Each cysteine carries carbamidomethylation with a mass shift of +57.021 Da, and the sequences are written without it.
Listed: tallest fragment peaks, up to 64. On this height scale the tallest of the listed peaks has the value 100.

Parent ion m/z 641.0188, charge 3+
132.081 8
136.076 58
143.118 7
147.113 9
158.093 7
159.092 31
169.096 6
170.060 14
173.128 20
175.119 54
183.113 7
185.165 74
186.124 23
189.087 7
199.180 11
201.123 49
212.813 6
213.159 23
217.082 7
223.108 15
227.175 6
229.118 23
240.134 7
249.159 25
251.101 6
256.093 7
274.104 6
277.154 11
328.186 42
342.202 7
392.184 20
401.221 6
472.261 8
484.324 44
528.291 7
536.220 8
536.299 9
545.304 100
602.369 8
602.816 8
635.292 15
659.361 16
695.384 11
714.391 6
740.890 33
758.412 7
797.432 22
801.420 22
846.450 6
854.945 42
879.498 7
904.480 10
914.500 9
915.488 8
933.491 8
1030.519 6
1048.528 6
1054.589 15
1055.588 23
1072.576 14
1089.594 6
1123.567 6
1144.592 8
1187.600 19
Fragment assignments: no ion series assigned
Proposed peptide: no confident match

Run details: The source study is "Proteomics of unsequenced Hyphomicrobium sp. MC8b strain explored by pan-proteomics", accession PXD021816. organism=Hyphomicrobium sp. MC8b. Conditions of this sample: strain: MC8b; material: cells; medium: mineral minimal medium; time: exponential phase; genome: PRJEB40967. The enzyme used for digestion was trypsin. Tandem mass spectra were obtained on Q Exactive HF.